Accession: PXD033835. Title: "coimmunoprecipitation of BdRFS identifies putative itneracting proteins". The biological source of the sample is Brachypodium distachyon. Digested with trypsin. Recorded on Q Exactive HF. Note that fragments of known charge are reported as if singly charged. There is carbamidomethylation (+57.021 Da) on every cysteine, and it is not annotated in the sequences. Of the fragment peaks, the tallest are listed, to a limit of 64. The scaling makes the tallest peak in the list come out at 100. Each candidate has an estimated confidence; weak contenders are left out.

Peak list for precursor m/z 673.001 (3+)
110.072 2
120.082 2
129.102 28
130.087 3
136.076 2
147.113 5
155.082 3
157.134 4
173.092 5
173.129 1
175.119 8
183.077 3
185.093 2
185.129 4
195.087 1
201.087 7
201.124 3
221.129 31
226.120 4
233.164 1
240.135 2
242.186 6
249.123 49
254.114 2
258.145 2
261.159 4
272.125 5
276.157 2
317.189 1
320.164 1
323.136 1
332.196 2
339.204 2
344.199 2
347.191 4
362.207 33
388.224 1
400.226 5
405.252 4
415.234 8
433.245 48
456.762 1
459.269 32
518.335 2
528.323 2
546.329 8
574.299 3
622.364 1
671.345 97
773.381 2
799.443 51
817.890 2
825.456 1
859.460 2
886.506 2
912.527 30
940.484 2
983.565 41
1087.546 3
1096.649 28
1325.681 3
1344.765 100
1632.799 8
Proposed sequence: EAALSSDQKFDHIDIAEK, 90%
Modified residues: none | Elemental formula: C87H137N23O32 | Calculated monoisotopic mass: 2015.9800 Da | Intensity explained: 12% | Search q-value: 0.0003 | From protein: Uncharacterized protein (LOC104582731, I1HL79) | Residues: 704-721 | Species: Brachypodium distachyon | Order taken from the database: E1-A2, S6-K9, H12-I15
Assignments:
110.072 2 imm H
120.082 2 imm F
129.102 28 y1-H2O
130.087 3 y1-NH3
136.076 2 unknown
147.113 5 y1
155.082 3 unknown
157.134 4 unknown
173.092 5 a2
173.129 1 unknown
175.119 8 unknown
183.077 3 b2-H2O
185.093 2 unknown
185.129 4 unknown
195.087 1 unknown
201.087 7 b2
201.124 3 unknown
221.129 31 unknown
226.120 4 unknown
233.164 1 unknown
240.135 2 unknown
242.186 6 unknown
249.123 49 unknown
254.114 2 b3-H2O
258.145 2 y2-H2O
261.159 4 unknown
272.125 5 b3
276.157 2 y2
317.189 1 unknown
320.164 1 unknown
323.136 1 unknown
332.196 2 unknown
339.204 2 unknown
344.199 2 unknown
347.191 4 y3
362.207 33 unknown
388.224 1 unknown
400.226 5 unknown
405.252 4 unknown
415.234 8 unknown
433.245 48 unknown
456.762 1 unknown
459.269 32 unknown
518.335 2 unknown
528.323 2 unknown
546.329 8 unknown
574.299 3 unknown
622.364 1 unknown
671.345 97 unknown
773.381 2 y13++
799.443 51 unknown
817.890 2 unknown
825.456 1 y7
859.460 2 unknown
886.506 2 unknown
912.527 30 unknown
940.484 2 y8
983.565 41 unknown
1087.546 3 y9
1096.649 28 unknown
1325.681 3 y11-H2O
1344.765 100 unknown
1632.799 8 y14